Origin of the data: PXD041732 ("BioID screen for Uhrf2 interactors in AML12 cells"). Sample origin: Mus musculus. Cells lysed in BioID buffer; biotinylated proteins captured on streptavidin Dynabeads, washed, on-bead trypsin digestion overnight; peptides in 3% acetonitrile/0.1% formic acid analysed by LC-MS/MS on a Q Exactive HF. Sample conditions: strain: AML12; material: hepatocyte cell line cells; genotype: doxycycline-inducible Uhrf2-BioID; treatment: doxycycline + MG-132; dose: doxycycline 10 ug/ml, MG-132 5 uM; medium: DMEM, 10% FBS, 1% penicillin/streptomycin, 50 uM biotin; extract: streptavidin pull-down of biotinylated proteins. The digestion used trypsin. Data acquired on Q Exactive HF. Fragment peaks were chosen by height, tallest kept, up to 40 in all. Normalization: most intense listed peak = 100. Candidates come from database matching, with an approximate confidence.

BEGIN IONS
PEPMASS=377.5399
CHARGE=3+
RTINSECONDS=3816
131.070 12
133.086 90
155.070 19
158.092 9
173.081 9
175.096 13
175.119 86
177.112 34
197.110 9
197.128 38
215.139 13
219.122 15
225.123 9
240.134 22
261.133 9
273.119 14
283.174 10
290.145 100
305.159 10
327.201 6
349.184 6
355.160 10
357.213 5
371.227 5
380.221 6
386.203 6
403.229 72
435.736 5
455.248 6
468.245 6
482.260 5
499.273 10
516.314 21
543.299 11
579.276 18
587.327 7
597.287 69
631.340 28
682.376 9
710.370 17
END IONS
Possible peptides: {"ELEKDLIDR": "99%"}
Bond coverage: 6 of 8 | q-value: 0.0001 | Measured neutral mass: 1129.598 Da
Peak assignments: 175.119 [y1], 290.145 [y2], 403.229 [y3], 516.314 [y4], 631.340 [y5], 380.221 [y6^2+], 158.092 [y1-NH3], 273.119 [y2-NH3], 386.203 [y3-NH3], 435.736 [y7-H2O^2+], 225.123 [b2-H2O], 482.260 [b4-H2O], 597.287 [b5-H2O], 710.370 [b6-H2O], 215.139 [a2], 357.213 [internal KDL], 371.227 [internal LEK]